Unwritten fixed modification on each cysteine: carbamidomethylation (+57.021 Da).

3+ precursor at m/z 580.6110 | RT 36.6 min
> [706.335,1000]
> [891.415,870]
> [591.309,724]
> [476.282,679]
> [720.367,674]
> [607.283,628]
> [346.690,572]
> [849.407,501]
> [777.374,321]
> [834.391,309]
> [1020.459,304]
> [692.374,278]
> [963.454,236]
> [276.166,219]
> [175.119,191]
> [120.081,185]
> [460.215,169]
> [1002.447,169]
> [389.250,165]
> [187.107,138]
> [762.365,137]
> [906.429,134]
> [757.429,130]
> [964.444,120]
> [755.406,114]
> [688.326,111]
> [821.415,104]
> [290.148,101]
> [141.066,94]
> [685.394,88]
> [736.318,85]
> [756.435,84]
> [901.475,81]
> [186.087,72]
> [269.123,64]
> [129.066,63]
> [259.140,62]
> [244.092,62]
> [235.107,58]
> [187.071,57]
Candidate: STRDFIEGGADDSITR
Est. probability: 99%
Modifications: none
Molecular formula: C71H114N22O29
Monoisotopic mass: 1738.8122 Da
Backbone bonds with an ion: 12 of 15
Source protein: 2-Hydroxyacid oxidase 2 (HAO2, Q9NYQ3)
Residues: 20-35
Protein's organism: Homo sapiens
Order taken from the database: S1-D4
Fragment annotation:
m/z 120.081: imm(F)
m/z 129.066: internal GA
m/z 175.119: y1
m/z 186.087: internal GGA
m/z 187.071: internal EG
m/z 244.092: internal EGG
m/z 259.140: y2-NH3
m/z 276.166: y2
m/z 389.250: y3
m/z 460.215: b4
m/z 476.282: y4
m/z 591.309: y5
m/z 607.283: b5
m/z 688.326: y6-H2O
m/z 692.374: a6
m/z 706.335: y6
m/z 720.367: b6
m/z 777.374: y7
m/z 821.415: a7
m/z 834.391: y8
m/z 849.407: b7
m/z 891.415: y9
m/z 906.429: b8
m/z 963.454: b9
m/z 1002.447: y10-H2O
m/z 1020.459: y10

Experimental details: The sample is from Homo sapiens. Peptides were generated by digestion with trypsin. Fragment ions were generated by HCD.